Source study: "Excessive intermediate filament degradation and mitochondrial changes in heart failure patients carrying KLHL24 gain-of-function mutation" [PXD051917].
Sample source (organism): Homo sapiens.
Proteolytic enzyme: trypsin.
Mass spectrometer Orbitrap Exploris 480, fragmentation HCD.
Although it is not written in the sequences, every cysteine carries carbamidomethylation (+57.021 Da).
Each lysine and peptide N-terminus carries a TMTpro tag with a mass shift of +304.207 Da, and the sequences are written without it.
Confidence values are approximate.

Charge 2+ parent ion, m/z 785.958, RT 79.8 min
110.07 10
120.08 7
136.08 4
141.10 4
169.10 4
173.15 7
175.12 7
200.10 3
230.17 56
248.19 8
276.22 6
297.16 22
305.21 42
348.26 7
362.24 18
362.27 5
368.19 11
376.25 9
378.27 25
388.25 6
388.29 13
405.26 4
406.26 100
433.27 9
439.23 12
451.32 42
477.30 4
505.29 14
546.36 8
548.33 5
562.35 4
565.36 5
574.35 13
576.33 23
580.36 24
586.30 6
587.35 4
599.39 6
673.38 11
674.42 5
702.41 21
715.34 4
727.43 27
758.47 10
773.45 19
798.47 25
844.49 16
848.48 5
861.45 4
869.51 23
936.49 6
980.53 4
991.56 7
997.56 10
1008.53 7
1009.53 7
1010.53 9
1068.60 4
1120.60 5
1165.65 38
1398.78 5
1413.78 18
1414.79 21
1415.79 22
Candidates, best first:
#1 TPAQAAFEK | almost certain
Matched intensity: 60%
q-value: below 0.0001
From protein: Protein FAM32A (FAM32A, Q9Y421)
Protein positions: 59-67
Protein's organism: Homo sapiens
Measured neutral mass: 1569.901 Da
Order not shown by the fragments: none
What each peak is: 451.32 (y1 +K); 580.36 (y2 +E); 727.43 (y3 +F); 798.47 (y4 +A); 869.51 (y5 +A); 997.56 (y6 +Q); 1068.60 (y7 +A); 1165.65 (y8 +P); 406.26 (b1 +T); 574.35 (b3 +PA); 702.41 (b4 +Q); 773.45 (b5 +A); 844.49 (b6 +A); 991.56 (b7 +F); 1120.60 (b8 +E); 562.35 (y2-H2O); 980.53 (y6-NH3); 378.27 (a1); 546.36 (a3); 674.42 (a4); 141.10 (internal PA-CO); 169.10 (internal PA); 200.10 (internal AQ); 297.16 (internal PAQ); 368.19 (internal PAQA); 439.23 (internal PAQAA); 586.30 (internal PAQAAF); 120.08 (immonium F); 305.21 (cleaved tag)